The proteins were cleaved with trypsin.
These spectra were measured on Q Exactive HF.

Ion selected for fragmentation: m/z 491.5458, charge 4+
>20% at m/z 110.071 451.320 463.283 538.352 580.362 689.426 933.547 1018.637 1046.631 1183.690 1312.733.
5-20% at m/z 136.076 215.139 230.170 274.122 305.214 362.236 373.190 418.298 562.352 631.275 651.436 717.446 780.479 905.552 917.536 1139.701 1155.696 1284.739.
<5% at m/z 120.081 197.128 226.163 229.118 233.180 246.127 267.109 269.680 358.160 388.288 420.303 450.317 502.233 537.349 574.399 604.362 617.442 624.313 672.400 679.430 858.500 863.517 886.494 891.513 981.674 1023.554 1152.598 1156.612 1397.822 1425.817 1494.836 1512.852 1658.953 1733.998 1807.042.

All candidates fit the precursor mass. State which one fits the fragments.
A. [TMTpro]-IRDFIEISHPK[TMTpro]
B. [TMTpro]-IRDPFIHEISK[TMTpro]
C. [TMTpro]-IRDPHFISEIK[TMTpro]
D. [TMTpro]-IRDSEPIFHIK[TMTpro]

Option B. How many b and y ions does each candidate match? 6 for A, 16 for B, 8 for C and 6 for D.

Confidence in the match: high, 99%
Labelled peaks:
  110.071 immonium H
  120.081 immonium F
  226.163 y1²⁺
  267.109 int(HE)
  269.680 y2²⁺
  305.214 whole tag
  418.298 b1
  451.320 y1
  538.352 y2
  574.399 b2
  624.313 int(PFIHE)
  651.436 y3
  672.400 b3-NH3
  689.426 b3
  780.479 y4
  905.552 a5
  917.536 y5
  933.547 b5
  1018.637 a6
  1046.631 b6
  1155.696 a7
  1183.690 b7
  1284.739 a8
  1312.733 b8
  1397.822 a9
  1425.817 b9
  1494.836 b10-H2O
  1512.852 b10